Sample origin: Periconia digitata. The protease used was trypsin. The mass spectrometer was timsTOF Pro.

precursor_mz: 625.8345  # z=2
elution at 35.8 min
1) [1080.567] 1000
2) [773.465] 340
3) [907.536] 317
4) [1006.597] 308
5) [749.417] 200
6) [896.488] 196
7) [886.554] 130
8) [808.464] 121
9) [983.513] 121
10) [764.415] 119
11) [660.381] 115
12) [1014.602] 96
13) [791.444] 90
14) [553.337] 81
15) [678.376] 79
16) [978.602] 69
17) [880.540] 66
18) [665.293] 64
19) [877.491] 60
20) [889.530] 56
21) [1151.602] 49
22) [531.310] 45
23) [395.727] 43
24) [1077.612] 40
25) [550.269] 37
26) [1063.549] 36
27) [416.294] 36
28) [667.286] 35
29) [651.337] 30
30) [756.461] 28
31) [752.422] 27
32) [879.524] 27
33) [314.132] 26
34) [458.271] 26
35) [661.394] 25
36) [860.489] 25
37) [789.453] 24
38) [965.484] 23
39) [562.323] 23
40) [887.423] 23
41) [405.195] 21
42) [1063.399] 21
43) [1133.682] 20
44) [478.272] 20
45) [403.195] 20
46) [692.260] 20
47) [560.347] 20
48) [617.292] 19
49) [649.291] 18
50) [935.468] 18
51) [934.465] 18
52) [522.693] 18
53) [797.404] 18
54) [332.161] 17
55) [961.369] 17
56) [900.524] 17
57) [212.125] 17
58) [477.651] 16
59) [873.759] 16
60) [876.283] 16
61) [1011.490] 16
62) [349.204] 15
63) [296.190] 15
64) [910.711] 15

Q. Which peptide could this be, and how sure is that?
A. VAPSFAFDVLGK [0.99]

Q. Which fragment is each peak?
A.
internal PSF	332.161
internal APSF	403.195
y5	531.310
internal PSFAFD	665.293
y6	678.376
y7	749.417
y8	896.488
b9	934.465
b9 M+1	935.468
y9	983.513
y10-NH3	1063.549
y10	1080.567
y11	1151.602

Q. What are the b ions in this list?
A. b9.

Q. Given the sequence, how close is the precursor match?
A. The theoretical m/z is 625.8426, which gives an error of -13.0 ppm.

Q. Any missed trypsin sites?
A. No.

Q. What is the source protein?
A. ER membrane protein complex subunit 1 (PDIGIT_LOCUS14201, A0A9W4XRJ9), residues 889 to 900.